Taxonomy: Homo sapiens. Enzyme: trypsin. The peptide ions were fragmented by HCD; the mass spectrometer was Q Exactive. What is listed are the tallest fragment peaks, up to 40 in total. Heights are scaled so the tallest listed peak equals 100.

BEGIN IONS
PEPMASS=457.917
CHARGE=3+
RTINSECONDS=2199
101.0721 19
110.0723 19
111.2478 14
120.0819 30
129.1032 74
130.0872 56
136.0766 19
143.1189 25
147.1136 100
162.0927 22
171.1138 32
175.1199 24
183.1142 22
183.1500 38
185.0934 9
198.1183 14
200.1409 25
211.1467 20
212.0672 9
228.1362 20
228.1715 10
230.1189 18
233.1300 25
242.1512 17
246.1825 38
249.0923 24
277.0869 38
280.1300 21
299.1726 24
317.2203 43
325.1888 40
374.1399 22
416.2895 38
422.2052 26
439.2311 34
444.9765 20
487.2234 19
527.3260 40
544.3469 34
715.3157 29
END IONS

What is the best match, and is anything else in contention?
M[Oxidation]EPLNNLQVAVK
Estimated confidence: almost certain

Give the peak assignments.
101.0721 [Imm-Q] | 129.1032 [y1-H2O] | 130.0872 [y1-NH3] | 143.1189 [internal VA-CO] | 147.1136 [y1] | 171.1138 [internal VA] | 183.1500 [internal PL-CO] | 200.1409 [internal LN-CO] | 211.1467 [internal PL] | 228.1362 [internal LN] | 228.1715 [y2-H2O] | 242.1512 [internal LQ] | 246.1825 [y2] | 249.0923 [a2] | 277.0869 [b2] | 299.1726 [internal QVA] | 317.2203 [y3] | 325.1888 [internal PLN] | 374.1399 [b3] | 416.2895 [y4] | 439.2311 [internal PLNN] | 487.2234 [b4] | 527.3260 [y5-NH3] | 544.3469 [y5] | 715.3157 [b6]

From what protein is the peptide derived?
AP-1 complex subunit beta-1 (AP1B1, Q10567), residues 806 to 817 (other genes whose proteins hold it: 1).

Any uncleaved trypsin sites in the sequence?
None.

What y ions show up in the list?
y1, y2, y3, y4 and y5.

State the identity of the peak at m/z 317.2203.
It is y3 at m/z 317.2203: the last 3 residues (AVK), charge 1+.